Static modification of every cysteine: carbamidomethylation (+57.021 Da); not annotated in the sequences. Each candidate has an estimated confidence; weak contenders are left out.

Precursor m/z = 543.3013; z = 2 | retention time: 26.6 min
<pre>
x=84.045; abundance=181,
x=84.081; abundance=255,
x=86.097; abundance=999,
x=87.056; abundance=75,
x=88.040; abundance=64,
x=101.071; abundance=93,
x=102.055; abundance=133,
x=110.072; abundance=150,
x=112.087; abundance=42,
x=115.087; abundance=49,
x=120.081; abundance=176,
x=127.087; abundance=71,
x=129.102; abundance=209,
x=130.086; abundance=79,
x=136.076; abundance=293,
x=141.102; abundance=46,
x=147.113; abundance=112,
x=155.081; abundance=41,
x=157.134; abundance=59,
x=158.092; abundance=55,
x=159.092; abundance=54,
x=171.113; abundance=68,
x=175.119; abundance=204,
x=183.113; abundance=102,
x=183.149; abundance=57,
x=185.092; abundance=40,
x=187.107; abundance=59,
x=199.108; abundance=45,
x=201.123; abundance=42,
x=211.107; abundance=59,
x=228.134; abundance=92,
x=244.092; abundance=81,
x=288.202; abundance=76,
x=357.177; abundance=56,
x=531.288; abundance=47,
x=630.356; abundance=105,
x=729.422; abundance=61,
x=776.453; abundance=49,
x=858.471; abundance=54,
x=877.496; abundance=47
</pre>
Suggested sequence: LNEVVNEIR (confident)
Chemical formula: C46H80N14O16; Theoretical neutral mass: 1084.5877 Da; Cleavages seen: 6 of 8; Neutral mass: 1084.588 Da
Annotated peaks: 84.045 = imm(E-18); 86.097 = imm(L/I); 87.056 = imm(N); 102.055 = imm(E); 112.087 = imm(R-17); 158.092 = y1-17; 175.119 = y1; 211.107 = b2-17; 228.134 = b2; 288.202 = y2; 357.177 = b3; 531.288 = y4; 630.356 = y5; 729.422 = y6; 858.471 = y7

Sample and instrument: Digestion of the proteins employed trypsin. The fragmentation method was HCD.